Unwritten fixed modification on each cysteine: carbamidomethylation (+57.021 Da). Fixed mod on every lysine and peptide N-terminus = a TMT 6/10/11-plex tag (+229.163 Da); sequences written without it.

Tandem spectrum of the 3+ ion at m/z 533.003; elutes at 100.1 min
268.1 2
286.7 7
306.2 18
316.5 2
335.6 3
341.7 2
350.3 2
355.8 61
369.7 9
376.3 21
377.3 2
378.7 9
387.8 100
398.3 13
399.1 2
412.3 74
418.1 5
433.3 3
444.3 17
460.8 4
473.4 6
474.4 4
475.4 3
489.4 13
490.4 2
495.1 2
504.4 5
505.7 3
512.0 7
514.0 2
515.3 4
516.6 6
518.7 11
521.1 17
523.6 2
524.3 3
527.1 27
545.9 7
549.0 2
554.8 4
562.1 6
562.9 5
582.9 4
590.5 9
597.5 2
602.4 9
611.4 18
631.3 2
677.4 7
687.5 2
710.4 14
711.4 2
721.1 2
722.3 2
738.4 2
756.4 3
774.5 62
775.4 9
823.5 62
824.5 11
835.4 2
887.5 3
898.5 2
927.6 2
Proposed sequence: MLHVLPSTIK
Conf.: firm, 99%
Modified residues: only the fixed ones
Calculated mass: 1595.9839 Da
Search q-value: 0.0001
Observed mass: 1595.987 Da
Order taken from the database: M1-H3
Matched peaks:
387.8 y5++
412.3 b5++
774.5 y5
823.5 b5
355.8 b4++
527.1 precursor-H2O+++
376.3 y1
611.4 b3 or b9++
306.2 b3++
444.3 y6++
710.4 b4
489.4 y2
824.5 b5 iso1
590.5 y3
775.4 y5 iso1
378.7 y5-H2O++
602.4 b9-H2O++
677.4 y4
504.4 b7++
460.8 b6++
887.5 y6
756.4 y5-H2O
490.4 y2 iso1
377.3 y1 iso1
711.4 b4 iso1

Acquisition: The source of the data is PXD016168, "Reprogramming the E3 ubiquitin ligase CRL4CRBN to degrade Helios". The sample originates from Homo sapiens. The sample: run type: fraction series; strain: Jurkat; material: cells; health: T-cell acute lymphoblastic leukemia cell line; time: 4 hours; tmt channels: vehicle (DMSO) x3, ALV1 1 µM, ALV2 1 µM; fraction: 6. The digestion used trypsin. Recorded with CID fragmentation (instrument: Orbitrap Fusion Lumos). Expect fragment mass errors of up to 0.5 m/z.